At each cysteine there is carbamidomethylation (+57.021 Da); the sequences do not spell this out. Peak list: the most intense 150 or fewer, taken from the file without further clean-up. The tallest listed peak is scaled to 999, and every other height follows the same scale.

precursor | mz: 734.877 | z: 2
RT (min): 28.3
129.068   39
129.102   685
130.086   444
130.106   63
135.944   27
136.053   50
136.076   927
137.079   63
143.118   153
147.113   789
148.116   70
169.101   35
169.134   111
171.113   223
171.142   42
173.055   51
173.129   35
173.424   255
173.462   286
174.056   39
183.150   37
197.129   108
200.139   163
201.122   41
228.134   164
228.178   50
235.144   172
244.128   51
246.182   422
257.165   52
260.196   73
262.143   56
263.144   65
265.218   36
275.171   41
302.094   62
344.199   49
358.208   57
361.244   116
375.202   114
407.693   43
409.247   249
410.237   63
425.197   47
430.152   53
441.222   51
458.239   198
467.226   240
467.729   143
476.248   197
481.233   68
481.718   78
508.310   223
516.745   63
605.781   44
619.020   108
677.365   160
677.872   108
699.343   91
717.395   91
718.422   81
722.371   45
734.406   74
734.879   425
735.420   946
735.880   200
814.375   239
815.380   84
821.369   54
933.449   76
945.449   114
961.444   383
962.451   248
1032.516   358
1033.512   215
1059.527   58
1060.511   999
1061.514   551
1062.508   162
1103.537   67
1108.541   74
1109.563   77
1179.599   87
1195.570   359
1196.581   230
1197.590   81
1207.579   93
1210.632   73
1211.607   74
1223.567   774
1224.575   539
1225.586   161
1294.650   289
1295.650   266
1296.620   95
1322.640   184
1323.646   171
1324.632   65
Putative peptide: DGEQLRDFVYVK (confident)
Chemical formula: C66H101N17O21 | Share of listed intensity explained: 64% | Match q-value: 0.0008 | From protein: ADP-L-glycero-D-manno-heptose-6-epimerase (hldD, Q8RIA5) | Residues: 214-225
Fragment matches: 147.113 y1; 246.182 y2; 409.247 y3; 508.310 y4; 677.365 y11^2; 173.055 b2; 302.094 b3; 430.152 b4; 699.343 b6; 814.375 b7; 407.693 b7^2; 961.444 b8; 1060.511 b9; 1223.567 b10; 1322.640 b11; 129.102 y1-18; 130.086 y1-17; 933.449 a8; 1032.516 a9; 1195.570 a10; 1294.650 a11; 734.879 p^2; 136.076 imm. Y; 130.106 y1-18+i; 137.079 imm. Y+i; 148.116 y1+i; 677.872 y11^2+i; 815.380 b7+i; 962.451 b8+i; 1033.512 a9+i; 1061.514 b9+i; 1062.508 b9+2i; 1196.581 a10+i; 1197.590 a10+2i; 1224.575 b10+i; 1225.586 b10+2i; 1295.650 a11+i; 1323.646 b11+i

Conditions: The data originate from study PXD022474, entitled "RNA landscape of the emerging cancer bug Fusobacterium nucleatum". The material is from Fusobacterium nucleatum subsp. nucleatum ATCC 23726. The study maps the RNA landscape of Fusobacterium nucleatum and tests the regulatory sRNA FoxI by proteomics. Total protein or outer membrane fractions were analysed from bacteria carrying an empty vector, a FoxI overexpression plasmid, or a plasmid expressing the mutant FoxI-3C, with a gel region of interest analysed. Sample details: strain: ATCC 23726. Protein digestion was performed with trypsin. How were the spectra acquired? On Orbitrap Fusion, using HCD.